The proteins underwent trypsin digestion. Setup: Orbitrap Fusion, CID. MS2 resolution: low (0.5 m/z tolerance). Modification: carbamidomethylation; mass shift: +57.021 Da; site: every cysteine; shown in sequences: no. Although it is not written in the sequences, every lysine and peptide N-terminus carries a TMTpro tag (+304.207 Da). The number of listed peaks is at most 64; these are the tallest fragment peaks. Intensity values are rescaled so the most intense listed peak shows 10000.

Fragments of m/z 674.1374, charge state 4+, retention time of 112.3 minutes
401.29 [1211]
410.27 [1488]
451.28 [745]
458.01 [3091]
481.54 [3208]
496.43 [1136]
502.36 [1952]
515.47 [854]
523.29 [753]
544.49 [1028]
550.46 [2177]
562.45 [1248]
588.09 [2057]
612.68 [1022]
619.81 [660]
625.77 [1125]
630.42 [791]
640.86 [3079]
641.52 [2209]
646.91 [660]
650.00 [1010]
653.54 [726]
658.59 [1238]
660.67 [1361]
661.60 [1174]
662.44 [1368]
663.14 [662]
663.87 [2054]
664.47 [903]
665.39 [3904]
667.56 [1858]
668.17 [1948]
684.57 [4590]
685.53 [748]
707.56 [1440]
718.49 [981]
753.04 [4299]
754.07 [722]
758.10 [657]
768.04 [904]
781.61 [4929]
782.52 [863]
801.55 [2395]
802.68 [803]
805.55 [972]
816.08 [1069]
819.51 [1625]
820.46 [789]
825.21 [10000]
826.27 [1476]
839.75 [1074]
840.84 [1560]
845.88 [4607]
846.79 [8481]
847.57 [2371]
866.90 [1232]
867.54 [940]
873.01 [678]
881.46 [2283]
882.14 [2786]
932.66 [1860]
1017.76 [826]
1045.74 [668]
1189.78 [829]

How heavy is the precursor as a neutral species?
Neutral mass = 4 × (m/z − 1.00728) = 2692.520 Da.

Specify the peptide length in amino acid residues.
The peptide is 21 residues long.

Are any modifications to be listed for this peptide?
Modifications to report: none.

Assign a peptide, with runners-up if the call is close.
SIGVGTLLSGHSGFDRPSAVK
Certainty: high, 99%
Alternatives: none found

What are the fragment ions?
y1 at 451.28, y2 at 550.46, y5 at 805.55, y6²⁺ at 481.54, y8²⁺ at 612.68, y9²⁺ at 640.86, y10²⁺ at 684.57, y11²⁺ at 753.04, y12²⁺ at 781.61, y13²⁺ at 825.21, y14²⁺ at 881.46, b3 at 562.45, b5 at 718.49, b6 at 819.51, b7 at 932.66, b8 at 1045.74, b10 at 1189.78, b11²⁺ at 663.87, b12²⁺ at 707.56, b15²⁺ at 866.90, b6-H2O at 801.55, b3-H2O or y13-H2O³⁺ at 544.49, b6-H2O+i at 802.68, b6+i at 820.46

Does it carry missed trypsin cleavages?
Missed sites: 0.

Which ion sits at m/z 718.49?
m/z 718.49 represents b5, namely the first 5 residues (SIGVG), charge 1+.

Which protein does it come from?
KN motif and ankyrin repeat domain-containing protein 1 (KANK1, Q14678), residues 735 to 755.